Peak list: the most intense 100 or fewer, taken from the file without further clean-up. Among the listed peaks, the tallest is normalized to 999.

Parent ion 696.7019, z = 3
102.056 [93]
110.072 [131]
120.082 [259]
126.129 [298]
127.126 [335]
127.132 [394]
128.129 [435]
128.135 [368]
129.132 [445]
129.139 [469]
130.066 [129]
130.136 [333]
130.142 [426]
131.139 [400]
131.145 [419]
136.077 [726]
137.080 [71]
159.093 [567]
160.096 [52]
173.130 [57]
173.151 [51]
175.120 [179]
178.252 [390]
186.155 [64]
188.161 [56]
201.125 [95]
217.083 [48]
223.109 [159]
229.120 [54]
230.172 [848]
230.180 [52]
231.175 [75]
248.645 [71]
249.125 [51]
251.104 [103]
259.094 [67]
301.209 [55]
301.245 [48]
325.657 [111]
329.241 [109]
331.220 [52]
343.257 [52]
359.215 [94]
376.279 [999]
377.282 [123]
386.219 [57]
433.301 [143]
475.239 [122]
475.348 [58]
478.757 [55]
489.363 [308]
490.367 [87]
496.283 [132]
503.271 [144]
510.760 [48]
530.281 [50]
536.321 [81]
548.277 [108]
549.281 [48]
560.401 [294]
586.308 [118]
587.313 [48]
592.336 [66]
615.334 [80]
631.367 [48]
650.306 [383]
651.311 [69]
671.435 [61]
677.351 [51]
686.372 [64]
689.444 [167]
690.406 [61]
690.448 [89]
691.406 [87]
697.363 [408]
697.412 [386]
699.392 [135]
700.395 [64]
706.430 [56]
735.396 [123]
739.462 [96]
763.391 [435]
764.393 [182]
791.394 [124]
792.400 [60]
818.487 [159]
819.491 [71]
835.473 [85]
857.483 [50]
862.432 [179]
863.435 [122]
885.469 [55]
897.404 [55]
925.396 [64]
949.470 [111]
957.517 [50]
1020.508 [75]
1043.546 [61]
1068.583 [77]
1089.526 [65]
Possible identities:
1. (tmt)-SGEM(ox)IWASYEEAIK(tmt) (almost certain)
Chemical formula: C88[13C]8H148N18[15N]2O29S | Mass error: +9.0 ppm | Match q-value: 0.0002 | From protein: Uncharacterized protein (Dhaf_0460, B8G204) | Residues: 2-15 | Taxon: Desulfitobacterium hafniense | Precursor neutral mass: 2087.084 Da | Order not fixed by the main ion series: S1-E3, S8-Y9
Fragment assignments:
376.279 → y1
230.172 → whole tag
136.077 → imm. Y
159.093 → imm. W
129.139 → reporter
129.132 → reporter
128.129 → reporter
763.391 → b5
130.142 → reporter
131.145 → reporter
131.139 → reporter
127.132 → reporter
650.306 → b4
128.135 → reporter
127.126 → reporter
130.136 → reporter
489.363 → y2
126.129 → reporter
560.401 → y3
764.393 → b5 M+1
689.444 → y4
818.487 → y5
503.271 → b3
699.392 → b5-CH4SO
377.282 → y1 M+1
735.396 → a5
586.308 → b4-CH4SO
949.470 → b6
102.056 → imm. E
690.448 → y4 M+1
490.367 → y2 M+1
1068.583 → y7
1020.508 → b7
231.175 → whole tag M+1
819.491 → y5 M+1
137.080 → imm. Y M+1
651.311 → b4 M+1
1089.526 → b8-H2O
700.395 → b5-CH4SO M+1
671.435 → y4-H2O
1043.546 → b8-CH4SO
885.469 → b6-CH4SO
160.096 → imm. W M+1
587.313 → b4-CH4SO M+1

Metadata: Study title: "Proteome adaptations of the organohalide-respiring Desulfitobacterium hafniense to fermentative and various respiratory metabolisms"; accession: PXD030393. The sample under study is from Desulfitobacterium hafniense DCB-2. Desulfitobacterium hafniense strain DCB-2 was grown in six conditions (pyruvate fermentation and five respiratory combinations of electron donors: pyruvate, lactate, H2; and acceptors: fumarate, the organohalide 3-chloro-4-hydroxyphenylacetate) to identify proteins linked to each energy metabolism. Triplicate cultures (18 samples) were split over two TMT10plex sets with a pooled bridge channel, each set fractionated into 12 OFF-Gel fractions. The sample: strain: DCB-2; material: cells; extract: OFF-Gel peptide fraction; fraction: 01. Proteins were digested with trypsin. Which instrument and fragmentation? Orbitrap Fusion Lumos and HCD.